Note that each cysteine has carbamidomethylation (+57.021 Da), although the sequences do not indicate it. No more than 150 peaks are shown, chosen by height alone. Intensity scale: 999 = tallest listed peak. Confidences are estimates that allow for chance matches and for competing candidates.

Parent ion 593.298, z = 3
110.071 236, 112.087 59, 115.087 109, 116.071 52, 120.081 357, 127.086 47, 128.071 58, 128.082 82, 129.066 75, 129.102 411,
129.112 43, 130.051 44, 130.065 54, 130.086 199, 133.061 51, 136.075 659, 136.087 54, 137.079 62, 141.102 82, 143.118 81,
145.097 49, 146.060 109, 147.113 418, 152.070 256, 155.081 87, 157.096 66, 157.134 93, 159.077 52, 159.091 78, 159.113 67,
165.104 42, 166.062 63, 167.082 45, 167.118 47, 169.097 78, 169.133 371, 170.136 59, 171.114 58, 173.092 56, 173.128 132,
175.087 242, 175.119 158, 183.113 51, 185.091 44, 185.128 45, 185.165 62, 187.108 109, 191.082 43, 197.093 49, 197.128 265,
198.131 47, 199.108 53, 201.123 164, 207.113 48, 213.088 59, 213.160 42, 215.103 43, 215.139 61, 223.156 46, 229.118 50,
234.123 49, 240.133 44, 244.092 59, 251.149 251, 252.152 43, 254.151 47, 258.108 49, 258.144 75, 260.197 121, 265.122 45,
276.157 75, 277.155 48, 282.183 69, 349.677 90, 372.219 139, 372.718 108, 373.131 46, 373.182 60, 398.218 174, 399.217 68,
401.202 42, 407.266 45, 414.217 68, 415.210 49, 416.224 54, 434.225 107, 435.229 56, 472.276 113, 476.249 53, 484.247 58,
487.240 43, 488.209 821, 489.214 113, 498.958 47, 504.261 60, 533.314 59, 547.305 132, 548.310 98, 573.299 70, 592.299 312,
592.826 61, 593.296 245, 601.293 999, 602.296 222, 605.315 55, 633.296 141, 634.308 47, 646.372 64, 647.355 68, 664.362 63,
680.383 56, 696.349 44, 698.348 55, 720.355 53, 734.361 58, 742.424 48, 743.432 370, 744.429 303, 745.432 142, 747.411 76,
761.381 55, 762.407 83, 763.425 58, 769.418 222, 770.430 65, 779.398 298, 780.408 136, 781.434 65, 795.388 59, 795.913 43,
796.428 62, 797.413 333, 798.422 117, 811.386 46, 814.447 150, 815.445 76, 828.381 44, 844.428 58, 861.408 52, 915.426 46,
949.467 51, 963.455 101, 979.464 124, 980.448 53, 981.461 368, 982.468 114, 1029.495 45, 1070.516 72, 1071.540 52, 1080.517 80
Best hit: RTDDIPVW[Oxidation]DQEFLK - likely, 75%; alternatively something unlisted - unlikely, 25%
Neutral mass: 1776.872 Da
Labelled peaks:
147.113,y1
260.197,y2
407.266,y3
664.362,y5
779.398,y6
981.461,y7
1080.517,y8
811.386,y13^2
373.182,b3
488.209,b4
601.293,b5
698.348,b6
349.677,b6^2
797.413,b7
129.102,y1-H2O
130.086,y1-NH3
761.381,y6-H2O
963.455,y7-H2O
129.112,a1
573.299,a5
769.418,a7
593.296,prec^3
112.087,immonium R-NH3
120.081,immonium F
159.091,immonium W
489.214,b4 13C
602.296,b5 13C
780.408,y6 13C
798.422,b7 13C
982.468,y7 13C

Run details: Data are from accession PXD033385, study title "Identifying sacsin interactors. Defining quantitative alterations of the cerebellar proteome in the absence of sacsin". The study's record names Homo sapiens and Mus musculus. The sample: strain: C57BL/6; material: cerebellum; genotype: wild type; extract: whole tissue lysate (8 M urea); method: Orbitrap Exploris 480. Proteins were proteolysed with trypsin. How were the ions fragmented? By HCD.